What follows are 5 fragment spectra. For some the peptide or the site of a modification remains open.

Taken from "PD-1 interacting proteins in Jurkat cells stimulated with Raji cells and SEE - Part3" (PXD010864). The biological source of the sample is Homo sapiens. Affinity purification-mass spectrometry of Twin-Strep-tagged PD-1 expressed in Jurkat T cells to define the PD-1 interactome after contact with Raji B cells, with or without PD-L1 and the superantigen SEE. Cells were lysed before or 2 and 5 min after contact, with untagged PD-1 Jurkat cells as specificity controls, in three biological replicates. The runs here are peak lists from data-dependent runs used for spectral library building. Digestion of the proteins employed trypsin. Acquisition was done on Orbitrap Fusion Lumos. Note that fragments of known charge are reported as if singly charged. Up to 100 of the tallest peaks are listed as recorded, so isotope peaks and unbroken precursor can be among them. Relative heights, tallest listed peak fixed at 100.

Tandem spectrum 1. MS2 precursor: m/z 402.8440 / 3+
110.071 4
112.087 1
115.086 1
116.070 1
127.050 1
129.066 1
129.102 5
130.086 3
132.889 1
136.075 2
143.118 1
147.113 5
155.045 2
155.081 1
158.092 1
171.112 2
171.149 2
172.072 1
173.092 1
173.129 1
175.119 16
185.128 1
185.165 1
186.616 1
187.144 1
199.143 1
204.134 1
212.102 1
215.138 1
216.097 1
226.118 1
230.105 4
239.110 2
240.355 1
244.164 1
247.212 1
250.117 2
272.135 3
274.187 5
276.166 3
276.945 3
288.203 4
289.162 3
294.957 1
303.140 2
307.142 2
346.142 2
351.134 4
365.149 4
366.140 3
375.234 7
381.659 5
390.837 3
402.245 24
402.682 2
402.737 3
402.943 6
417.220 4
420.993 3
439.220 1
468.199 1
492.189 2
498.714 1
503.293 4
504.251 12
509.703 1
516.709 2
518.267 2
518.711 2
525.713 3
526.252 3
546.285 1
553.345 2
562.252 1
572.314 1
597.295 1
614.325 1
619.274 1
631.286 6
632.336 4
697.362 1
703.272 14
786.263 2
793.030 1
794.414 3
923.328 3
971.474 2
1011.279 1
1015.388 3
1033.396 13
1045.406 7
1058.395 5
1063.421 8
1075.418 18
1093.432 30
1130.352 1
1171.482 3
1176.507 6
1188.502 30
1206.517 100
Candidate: LGIHEDSQNR and a calcium ion in place of two protons (+37.947 Da), position not fixed by the fragments (probable, 90%)
Annotation: 1206.517 [precursor], 1093.432 [y9], 1075.418 [y9-H2O], 175.119 [y1], 703.272 [b6], 504.251 [y4], 417.220 [y3], 365.149 [y9+++], 110.071 [imm. H], 923.328 [y7], 272.135 [y2-NH3], 289.162 [y2], 171.112 [b2], 346.142 [y8+++], 518.711 [y8++], 516.709 [b9++], 786.263 [y6], 158.092 [y1-NH3], 112.087 [imm. R-NH3], 509.703 [y8-H2O++], 143.118 [a2], 619.274 [y5]

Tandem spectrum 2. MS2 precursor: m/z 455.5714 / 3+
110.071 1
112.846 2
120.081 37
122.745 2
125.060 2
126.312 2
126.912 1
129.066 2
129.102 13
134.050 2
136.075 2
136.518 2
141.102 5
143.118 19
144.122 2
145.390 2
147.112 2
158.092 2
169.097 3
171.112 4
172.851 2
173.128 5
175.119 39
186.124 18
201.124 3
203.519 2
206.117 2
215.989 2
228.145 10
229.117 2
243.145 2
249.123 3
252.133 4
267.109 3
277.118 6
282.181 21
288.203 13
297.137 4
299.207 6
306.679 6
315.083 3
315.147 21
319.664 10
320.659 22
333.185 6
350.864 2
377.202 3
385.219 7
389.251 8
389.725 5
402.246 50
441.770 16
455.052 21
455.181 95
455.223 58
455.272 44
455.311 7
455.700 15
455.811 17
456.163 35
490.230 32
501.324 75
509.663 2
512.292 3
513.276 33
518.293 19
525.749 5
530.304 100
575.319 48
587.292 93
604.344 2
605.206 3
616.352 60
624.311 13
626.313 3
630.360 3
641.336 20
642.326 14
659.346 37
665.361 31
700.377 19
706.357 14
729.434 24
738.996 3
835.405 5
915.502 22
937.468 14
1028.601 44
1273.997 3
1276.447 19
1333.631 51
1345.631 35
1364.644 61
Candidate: IK(cam)FEMEQNLR (uncertain, 40%); (cam)-IKFEMEQNLR (outside chance, 35%); other (outside chance, 25%)
These differ only in where the modification sits.
Annotation (top candidate): 530.304 [y4], 402.246 [y3], 575.319 [b4], 175.119 [y1], 659.346 [y5], 120.081 [imm. F], 513.276 [y4-NH3], 282.181 [b2-NH3], 641.336 [y5-H2O], 706.357 [b5], 642.326 [y5-NH3], 288.203 [y2], 385.219 [y3-NH3], 277.118 [FE internal], 299.207 [b2], 141.102 [b2-H2O++], 835.405 [b6], 512.292 [y4-H2O], 626.313 [y9++], 249.123 [FE-CO internal], 158.092 [y1-NH3]

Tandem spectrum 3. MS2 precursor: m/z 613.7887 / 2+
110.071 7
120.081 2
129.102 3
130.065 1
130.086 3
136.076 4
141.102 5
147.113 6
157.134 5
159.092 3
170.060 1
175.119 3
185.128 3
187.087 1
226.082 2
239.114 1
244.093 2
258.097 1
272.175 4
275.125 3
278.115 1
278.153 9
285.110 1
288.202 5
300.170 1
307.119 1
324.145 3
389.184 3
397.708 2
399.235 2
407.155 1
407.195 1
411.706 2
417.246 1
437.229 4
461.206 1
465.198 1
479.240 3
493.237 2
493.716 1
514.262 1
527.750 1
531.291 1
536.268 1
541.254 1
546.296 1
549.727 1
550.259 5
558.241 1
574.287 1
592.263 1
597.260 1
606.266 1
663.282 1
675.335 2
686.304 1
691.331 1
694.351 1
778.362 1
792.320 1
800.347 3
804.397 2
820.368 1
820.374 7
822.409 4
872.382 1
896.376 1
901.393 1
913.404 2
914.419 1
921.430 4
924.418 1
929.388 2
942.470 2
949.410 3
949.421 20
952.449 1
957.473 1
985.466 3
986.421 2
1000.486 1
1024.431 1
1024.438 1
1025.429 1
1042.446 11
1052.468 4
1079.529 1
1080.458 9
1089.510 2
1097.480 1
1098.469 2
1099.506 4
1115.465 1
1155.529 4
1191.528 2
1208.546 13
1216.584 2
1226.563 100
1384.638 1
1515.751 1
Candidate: ALEQQVEEMK plus a sodium ion in place of a proton (+21.982 Da), site not determined (probable, 90%)
Annotation: 1226.563 [precursor], 949.421 [b8], 1042.446 [y8], 1080.458 [b9], 278.153 [y2], 820.374 [b7], 147.113 [y1], 157.134 [a2], 921.430 [a8], 1155.529 [y9], 1052.468 [a9], 129.102 [y1-H2O], 389.184 [y3-H2O], 185.128 [b2], 130.086 [y1-NH3], 1024.438 [y8-H2O], 691.331 [b6], 407.195 [y3], 592.263 [b5]

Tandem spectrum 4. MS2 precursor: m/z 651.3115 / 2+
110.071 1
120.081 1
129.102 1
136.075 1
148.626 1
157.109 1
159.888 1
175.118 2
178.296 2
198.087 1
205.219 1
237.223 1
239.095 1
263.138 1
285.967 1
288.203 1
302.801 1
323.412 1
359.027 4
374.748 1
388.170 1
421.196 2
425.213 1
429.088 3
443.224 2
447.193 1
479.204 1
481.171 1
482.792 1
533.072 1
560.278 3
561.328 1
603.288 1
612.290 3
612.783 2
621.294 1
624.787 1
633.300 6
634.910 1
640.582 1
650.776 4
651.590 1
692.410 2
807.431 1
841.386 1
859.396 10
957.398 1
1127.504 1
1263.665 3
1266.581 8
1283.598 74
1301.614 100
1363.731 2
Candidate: QKADEAYLIGR with a calcium ion in place of two protons (+37.947 Da); the site is not settled (uncertain, 40%); other (uncertain, 60%)
Annotation: 1301.614 [precursor], 859.396 [y7], 175.118 [y1], 443.224 [b4], 692.410 [y6], 421.196 [y7-H2O++], 841.386 [y7-H2O], 479.204 [b8++], 957.398 [b8], 136.075 [imm. Y], 425.213 [b4-H2O], 1127.504 [b10], 157.109 [y1-H2O]

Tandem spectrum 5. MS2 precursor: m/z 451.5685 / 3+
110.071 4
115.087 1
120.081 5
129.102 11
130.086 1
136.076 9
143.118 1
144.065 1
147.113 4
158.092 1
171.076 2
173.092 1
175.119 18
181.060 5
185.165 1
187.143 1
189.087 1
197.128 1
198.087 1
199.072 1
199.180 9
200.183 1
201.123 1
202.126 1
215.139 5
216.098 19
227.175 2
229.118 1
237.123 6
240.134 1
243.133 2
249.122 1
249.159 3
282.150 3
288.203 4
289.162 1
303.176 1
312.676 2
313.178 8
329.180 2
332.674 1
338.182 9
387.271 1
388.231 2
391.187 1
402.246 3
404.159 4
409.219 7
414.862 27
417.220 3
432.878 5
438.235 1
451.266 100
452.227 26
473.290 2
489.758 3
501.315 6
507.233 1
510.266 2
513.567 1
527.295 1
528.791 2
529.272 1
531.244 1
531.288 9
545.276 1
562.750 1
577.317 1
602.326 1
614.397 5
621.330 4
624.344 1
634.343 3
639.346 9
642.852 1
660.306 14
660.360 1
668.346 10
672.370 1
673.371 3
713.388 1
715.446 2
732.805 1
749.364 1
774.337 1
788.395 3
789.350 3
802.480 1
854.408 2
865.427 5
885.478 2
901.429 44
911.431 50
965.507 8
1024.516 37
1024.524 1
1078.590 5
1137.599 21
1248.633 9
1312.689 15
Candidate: SQLLGS(fo)AHEVQR (probable, 85%); other (outside chance, 15%)
Formula: C56H93N19O20 | Mass error: -0.6 ppm
Annotation: 911.431 [y8], 1024.516 [y9], 1137.599 [y10], 216.098 [b2], 175.119 [y1], 668.346 [y5], 1248.633 [y11-NH3], 531.288 [y4], 110.071 [imm. H], 402.246 [y3], 329.180 [b3], 854.408 [y7], 198.087 [b2-H2O], 199.072 [b2-NH3], 158.092 [y1-NH3], 303.176 [y2]